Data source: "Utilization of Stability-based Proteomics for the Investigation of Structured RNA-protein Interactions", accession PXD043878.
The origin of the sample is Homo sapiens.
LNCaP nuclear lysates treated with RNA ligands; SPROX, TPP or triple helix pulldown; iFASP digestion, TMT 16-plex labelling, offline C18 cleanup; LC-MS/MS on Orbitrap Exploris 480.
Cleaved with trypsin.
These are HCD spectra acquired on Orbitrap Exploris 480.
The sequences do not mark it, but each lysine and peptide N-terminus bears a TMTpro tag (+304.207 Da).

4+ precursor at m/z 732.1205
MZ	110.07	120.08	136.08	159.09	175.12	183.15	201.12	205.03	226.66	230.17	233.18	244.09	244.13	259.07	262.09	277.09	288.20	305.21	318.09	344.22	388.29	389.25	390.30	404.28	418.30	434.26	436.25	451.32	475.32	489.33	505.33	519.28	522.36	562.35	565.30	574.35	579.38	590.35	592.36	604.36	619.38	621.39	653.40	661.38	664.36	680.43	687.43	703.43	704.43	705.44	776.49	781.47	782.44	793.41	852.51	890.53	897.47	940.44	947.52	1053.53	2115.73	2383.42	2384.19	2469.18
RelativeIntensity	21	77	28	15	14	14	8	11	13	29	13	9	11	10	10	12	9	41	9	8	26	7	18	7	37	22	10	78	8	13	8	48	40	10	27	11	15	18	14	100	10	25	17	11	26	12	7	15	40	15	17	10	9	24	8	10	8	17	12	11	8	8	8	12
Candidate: EMVEM[+15.9949]LFSDDSDLQLATTQK
Certainty: very high, 99%
Modifications: oxidation on M5; Precursor mass error: -3.9 ppm; Matched intensity: 33%; Cleavages seen: 12 of 19; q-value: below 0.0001; From protein: Importin subunit alpha-7 (KPNA6, O60684); Position in protein: 84-103; Order taken from the database: F7-S11, D12-L15
Peaks accounted for: 120.08 = F immonium, 305.21 = tag ion, 318.09 = int. SDD, 434.26 = b1+, 451.32 = y1+, 562.35 = y2-NH3+, 565.30 = b2+, 579.38 = y2+, 661.38 = y9++, 664.36 = b3+, 680.43 = y3+, 781.47 = y4+, 793.41 = b4+, 852.51 = y5+, 940.44 = b5+, 1053.53 = b6+